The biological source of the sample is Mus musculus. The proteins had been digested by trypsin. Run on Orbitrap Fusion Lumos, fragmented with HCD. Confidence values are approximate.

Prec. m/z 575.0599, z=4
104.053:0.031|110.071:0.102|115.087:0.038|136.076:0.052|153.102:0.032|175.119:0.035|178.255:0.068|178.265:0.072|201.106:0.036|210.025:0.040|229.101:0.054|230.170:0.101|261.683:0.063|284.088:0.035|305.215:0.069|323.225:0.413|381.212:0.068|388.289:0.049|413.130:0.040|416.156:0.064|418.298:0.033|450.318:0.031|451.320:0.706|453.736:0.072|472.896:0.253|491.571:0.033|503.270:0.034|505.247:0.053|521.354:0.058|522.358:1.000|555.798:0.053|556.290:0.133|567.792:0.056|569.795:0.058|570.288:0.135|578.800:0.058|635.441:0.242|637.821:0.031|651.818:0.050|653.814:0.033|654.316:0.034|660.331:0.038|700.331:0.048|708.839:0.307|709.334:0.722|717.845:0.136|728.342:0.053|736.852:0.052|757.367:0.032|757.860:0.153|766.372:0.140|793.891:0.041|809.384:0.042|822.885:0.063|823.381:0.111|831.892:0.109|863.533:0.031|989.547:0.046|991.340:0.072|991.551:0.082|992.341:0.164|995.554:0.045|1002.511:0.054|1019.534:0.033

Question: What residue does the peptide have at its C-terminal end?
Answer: That is lysine (K).

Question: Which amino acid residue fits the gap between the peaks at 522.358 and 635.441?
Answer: That is a gap of 113.083, so it matches leucine or isoleucine (L/I) (residue mass 113.084).

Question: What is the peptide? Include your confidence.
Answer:
1) [TMTpro]-QGDEVSVHYDPMIAK[TMTpro] (99%)

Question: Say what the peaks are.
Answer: 451.320 y1; 522.358 y2; 261.683 y2++; 635.441 y3; 863.533 y5; 1019.534 b7; 578.800 b8++; 660.331 b9++; 717.845 b10++; 766.372 b11++; 831.892 b12++; 1002.511 b7-NH3; 569.795 b8-H2O++; 570.288 b8-NH3++; 651.818 b9-NH3++; 708.839 b10-H2O++; 709.334 b10-NH3++; 757.367 b11-H2O++; 757.860 b11-NH3++; 822.885 b12-H2O++; 823.381 b12-NH3++; 201.106 int. PM-CO; 229.101 int. PM; 416.156 int. HYD; 104.053 immonium M; 110.071 immonium H; 136.076 immonium Y; 305.215 tag ion

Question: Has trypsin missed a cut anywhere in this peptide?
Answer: No.

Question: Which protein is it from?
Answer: Methylcrotonoyl-CoA carboxylase subunit alpha, mitochondrial (Mccc1, Q99MR8), residues 418 to 432.

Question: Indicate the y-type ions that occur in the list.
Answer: y1, y2, y3 and y5.

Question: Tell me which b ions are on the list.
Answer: b7, b8, b9, b10, b11 and b12.